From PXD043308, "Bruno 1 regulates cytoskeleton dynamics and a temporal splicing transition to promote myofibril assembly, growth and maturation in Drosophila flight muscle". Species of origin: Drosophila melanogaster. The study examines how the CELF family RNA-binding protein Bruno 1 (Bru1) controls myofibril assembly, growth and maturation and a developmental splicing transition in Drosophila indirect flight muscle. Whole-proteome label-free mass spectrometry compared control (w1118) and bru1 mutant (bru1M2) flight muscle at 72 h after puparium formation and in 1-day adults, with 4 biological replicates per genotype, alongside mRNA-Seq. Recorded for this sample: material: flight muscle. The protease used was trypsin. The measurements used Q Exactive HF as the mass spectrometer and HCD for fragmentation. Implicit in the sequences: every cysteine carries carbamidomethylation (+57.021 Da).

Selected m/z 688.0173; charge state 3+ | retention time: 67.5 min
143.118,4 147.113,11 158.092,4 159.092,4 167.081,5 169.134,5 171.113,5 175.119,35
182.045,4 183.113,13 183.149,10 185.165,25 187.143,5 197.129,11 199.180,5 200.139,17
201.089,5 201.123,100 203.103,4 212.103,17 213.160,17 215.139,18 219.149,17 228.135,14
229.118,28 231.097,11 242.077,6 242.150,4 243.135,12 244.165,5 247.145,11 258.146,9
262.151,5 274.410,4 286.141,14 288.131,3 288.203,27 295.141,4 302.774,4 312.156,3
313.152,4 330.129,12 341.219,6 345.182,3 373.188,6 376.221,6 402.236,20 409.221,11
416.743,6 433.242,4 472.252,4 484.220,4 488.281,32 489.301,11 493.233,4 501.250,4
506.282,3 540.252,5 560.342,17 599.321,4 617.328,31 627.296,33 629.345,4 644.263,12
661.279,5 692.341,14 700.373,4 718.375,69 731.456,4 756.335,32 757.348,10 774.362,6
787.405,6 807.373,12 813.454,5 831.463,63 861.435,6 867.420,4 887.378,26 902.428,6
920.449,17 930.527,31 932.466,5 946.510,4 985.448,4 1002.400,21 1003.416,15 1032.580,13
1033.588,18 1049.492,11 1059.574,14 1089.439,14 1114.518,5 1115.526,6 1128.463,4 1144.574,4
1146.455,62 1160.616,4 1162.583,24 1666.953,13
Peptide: QMLQCLGATEVLTEAEIR
ID confidence: firm
Mods: only the fixed ones
Precursor mass error: +3.2 ppm
Bond coverage: 13 of 17
Measured neutral mass: 2061.030 Da
Residues whose order the peaks leave open: Q1-L3, G7-A8, A15-E16
Fragment ions:
| m/z | ion |
|---|---|
| 175.119 | y1 |
| 288.203 | y2 |
| 488.281 | y4 |
| 617.328 | y5 |
| 718.375 | y6 |
| 831.463 | y7 |
| 930.527 | y8 |
| 1059.574 | y9 |
| 1160.616 | y10 |
| 373.188 | b3 |
| 501.250 | b4 |
| 661.279 | b5 |
| 774.362 | b6 |
| 902.428 | b8 |
| 158.092 | y1-17 |
| 599.321 | y5-18 |
| 700.373 | y6-18 |
| 813.454 | y7-18 |
| 484.220 | b4-17 |
| 644.263 | b5-17 |
| 757.348 | b6-17 |
| 985.448 | b9-18 |
| 1114.518 | b10-18 |
| 242.150 | internal-LGA |
| 330.129 | internal-EAE |
| 1115.526 | b10-18 13C |